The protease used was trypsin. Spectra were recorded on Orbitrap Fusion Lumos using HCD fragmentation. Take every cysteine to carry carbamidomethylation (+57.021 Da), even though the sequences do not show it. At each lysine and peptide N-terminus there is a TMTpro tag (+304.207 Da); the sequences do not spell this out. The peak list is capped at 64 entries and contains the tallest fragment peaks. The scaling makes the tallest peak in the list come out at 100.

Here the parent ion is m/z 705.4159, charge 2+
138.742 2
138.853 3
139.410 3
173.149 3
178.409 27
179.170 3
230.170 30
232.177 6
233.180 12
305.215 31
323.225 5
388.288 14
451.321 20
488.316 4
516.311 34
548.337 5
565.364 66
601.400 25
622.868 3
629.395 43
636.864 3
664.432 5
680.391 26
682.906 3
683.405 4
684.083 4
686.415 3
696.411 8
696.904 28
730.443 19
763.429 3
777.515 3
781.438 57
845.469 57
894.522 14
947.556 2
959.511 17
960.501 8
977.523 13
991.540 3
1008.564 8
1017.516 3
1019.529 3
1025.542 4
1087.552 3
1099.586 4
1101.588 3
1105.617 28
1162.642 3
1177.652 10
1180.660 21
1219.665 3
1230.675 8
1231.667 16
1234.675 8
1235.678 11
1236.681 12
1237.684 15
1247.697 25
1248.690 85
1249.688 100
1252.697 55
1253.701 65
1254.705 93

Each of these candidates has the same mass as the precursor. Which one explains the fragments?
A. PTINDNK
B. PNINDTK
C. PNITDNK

Answer: C
Looking at matched b and y ions, we get 7 for A, 7 for B and 11 for C.

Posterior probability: 0.99
Matched peaks: [(305.215, "tag ion"), (451.321, "y1"), (488.316, "a2"), (516.311, "b2"), (548.337, "y2-17"), (565.364, "y2"), (601.400, "a3"), (629.395, "b3"), (680.391, "y3"), (696.411, "parent-18^2"), (696.904, "parent-17^2"), (730.443, "b4"), (763.429, "y4-18"), (781.438, "y4"), (845.469, "b5"), (894.522, "y5"), (959.511, "b6"), (991.540, "y6-17"), (1008.564, "y6")]